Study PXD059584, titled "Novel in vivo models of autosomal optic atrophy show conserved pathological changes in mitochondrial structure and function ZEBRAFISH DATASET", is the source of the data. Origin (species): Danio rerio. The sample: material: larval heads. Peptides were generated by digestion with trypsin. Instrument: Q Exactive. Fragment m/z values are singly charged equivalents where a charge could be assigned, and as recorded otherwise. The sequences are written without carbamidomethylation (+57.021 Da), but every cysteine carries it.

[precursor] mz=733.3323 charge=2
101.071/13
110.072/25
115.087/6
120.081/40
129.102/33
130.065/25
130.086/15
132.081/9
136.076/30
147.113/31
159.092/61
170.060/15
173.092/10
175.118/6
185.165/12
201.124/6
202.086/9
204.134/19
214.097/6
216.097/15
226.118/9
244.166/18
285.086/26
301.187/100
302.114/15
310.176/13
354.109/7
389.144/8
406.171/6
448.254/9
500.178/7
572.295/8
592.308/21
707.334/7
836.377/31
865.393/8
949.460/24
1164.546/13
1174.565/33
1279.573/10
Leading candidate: WDSQIEDGSFPGK (confidence 99%)
Modified residues: none | Chemical formula: C65H92N16O23 | Theoretical neutral mass: 1464.6521 Da | Order taken from the database: G8-S9
Peak annotations:
mz,ion
147.11,y1
204.13,y2
301.19,y3
448.25,y4
592.31,y6
707.33,y7
836.38,y8
949.46,y9
1164.55,y11
1279.57,y12
302.11,b2
389.14,b3
129.10,y1-H2O
130.09,y1-NH3
500.18,b4-NH3
216.10,internal SQ
101.07,immonium Q
120.08,immonium F
159.09,immonium W